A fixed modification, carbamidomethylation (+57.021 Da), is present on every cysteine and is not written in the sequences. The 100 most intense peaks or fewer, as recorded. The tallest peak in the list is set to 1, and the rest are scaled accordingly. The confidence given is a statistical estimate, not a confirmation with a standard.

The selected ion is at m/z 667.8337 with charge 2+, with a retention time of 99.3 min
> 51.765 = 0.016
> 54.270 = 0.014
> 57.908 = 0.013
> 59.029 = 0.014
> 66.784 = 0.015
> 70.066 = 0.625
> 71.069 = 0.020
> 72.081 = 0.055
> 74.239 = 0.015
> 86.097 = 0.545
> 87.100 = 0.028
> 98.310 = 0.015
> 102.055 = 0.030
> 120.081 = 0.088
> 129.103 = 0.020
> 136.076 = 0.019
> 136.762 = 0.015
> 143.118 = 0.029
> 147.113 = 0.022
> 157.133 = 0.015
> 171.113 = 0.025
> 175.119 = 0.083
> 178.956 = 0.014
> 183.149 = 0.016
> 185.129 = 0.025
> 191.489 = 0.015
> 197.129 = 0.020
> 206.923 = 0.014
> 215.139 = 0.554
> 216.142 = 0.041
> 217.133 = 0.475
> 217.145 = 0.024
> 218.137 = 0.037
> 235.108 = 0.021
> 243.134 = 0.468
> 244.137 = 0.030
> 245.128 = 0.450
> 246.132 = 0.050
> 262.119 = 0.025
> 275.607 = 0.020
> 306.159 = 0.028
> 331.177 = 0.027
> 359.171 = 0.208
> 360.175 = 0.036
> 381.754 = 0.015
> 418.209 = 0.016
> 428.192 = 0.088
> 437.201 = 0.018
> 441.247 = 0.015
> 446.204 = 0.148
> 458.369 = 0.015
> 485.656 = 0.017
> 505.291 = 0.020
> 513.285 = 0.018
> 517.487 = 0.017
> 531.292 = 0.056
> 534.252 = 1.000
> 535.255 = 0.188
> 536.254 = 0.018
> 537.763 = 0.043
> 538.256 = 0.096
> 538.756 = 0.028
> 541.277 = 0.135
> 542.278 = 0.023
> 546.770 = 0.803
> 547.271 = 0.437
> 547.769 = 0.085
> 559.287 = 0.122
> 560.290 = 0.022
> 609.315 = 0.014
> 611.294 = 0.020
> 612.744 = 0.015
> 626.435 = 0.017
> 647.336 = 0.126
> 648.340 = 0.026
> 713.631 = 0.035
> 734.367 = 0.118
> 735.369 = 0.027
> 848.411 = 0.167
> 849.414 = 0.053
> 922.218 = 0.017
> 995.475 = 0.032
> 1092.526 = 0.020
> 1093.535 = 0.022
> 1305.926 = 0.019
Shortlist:
- LEPFNSIPMMR (high)
Mods: none; Monoisotopic mass: 1333.6523 Da; Precursor mass error: +0.4 ppm; Order not shown by the fragments: none
Assigned peaks:
ion	m/z
immonium P	70.066
immonium P M+1	71.069
immonium L/I	86.097
immonium L/I M+1	87.100
immonium E	102.055
immonium F	120.081
y(1)	175.119
a(2)	215.139
a(2) M+1	216.142
PF-CO internal	217.133
PF-CO internal M+1	218.137
b(2)	243.134
b(2) M+1	244.137
PF internal	245.128
PF internal M+1	246.132
FN internal	262.119
y(2)	306.159
y(6)-NH3^2	359.171
y(3)	437.201
PFNS internal	446.204
y(4)	534.252
y(4) M+1	535.255
y(4) M+2	536.254
y(9)-H2O^2	537.763
y(9)-NH3^2	538.256
y(9)-NH3^2 M+1	538.756
y(9)^2	546.770
y(9)^2 M+1	547.271
y(9)^2 M+2	547.769
PFNSI internal	559.287
PFNSI internal M+1	560.290
y(10)^2	611.294
y(5)	647.336
y(5) M+1	648.340
y(6)	734.367
y(6) M+1	735.369
y(7)	848.411
y(7) M+1	849.414
y(8)	995.475
y(9)	1092.526
y(9) M+1	1093.535

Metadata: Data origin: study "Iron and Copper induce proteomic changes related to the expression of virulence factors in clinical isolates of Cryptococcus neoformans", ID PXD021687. Sample: Cryptococcus neoformans VNI. Conditions of this sample: strain: clinical isolate 2807 (VNI); material: cytoplasmic protein extract of yeast cells; medium: minimal medium. The peptides come from proteins digested with trypsin. Acquisition instrument: Q Exactive HF.